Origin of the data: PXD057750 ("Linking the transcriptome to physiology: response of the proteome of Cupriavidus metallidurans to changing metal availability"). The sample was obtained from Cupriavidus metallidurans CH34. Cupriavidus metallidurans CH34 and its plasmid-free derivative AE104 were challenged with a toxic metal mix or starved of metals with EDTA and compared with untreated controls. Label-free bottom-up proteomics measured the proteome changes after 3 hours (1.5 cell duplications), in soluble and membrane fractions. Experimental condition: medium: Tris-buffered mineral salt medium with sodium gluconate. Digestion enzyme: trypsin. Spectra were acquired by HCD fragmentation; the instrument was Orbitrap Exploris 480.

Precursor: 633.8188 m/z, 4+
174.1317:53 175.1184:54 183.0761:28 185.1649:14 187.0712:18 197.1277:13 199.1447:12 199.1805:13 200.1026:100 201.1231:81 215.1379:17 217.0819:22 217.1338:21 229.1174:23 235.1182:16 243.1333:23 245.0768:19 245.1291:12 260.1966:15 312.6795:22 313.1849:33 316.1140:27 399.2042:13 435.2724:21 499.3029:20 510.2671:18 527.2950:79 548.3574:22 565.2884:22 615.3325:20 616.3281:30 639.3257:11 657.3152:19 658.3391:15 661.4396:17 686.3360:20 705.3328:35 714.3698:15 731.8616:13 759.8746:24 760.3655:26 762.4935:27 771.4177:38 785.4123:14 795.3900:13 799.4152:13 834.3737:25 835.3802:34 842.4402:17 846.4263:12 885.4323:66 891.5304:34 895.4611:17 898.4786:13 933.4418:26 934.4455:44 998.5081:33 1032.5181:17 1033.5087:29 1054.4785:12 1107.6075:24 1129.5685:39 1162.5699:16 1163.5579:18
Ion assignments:
260.1966	y2
895.4611	y7
1032.5181	y8
1129.5685	y9
565.2884	y9++
759.8746	y14++
795.3900	y15++
527.2950	b5
312.6795	b6++
771.4177	b7
842.4402	b8
510.2671	b5-NH3
499.3029	a5
Possible sequences:
  K[+57.0215]QGGVPFATAGSGSTPHFVEEMLK (prob. 0.35)